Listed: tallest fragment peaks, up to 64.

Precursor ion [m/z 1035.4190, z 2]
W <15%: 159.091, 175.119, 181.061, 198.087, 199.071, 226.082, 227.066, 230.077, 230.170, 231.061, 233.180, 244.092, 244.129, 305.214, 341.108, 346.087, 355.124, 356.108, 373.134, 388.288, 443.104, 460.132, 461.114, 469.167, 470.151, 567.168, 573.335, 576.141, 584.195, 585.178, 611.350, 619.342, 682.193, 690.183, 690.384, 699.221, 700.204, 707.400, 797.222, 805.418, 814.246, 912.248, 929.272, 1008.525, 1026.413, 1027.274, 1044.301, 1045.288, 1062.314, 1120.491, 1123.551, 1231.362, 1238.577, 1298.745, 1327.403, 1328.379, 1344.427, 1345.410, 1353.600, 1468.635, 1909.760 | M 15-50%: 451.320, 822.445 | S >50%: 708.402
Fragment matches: y3 708.402, y4 822.445, y1 451.320, y2 611.350, y5 1008.525, b5-NH3 585.178, b9-H2O 1044.301, b2-NH3 227.066, b2 244.092, y6 1123.551, b2-H2O 226.082, tag ion 305.214, imm. W 159.091, b11-H2O 1344.427, y4-NH3 805.418, y8 1353.600, y7 1238.577, b11-NH3 1345.410, p-H2O^2 1026.413, b3-NH3 356.108, b5-H2O 584.195, b9 1062.314, b3 373.134, b6-H2O 699.221, b8-H2O 929.272, y9 1468.635, internal-DDD 346.087, b4-NH3 470.151, b7-H2O 814.246, b4-H2O 469.167, internal-DDDD 461.114, b3-H2O 355.124, internal-DD 231.061, b10-NH3 1231.362, internal-ND 230.077, b6-NH3 700.204, b9-NH3 1045.288, internal-NDDD 460.132
Candidates:
1) QDENDDDDDWNPC[Carbamidomethyl]K[TMTpro] 99%
Modifications: carbamidomethylation on C13 and a TMTpro tag on K14; Elemental formula: C77[13C]7H121N21[15N]2O36S; Error: -0.3 ppm; Cleavages seen: 11 of 13; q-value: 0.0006; Source protein: Importin subunit beta-1 (Kpnb1, P70168); Location: 333-346; Organism: Mus musculus; Order not fixed by the main ion series: Q1-D2, N4-D5

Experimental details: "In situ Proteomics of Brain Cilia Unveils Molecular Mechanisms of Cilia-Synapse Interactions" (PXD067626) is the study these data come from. Sampled organism(s): Mus musculus. Experimental condition: extract: streptavidin-enriched biotinylated proteins; fraction: fraction 1. Protease: trypsin. The technique used to fragment the peptides was HCD.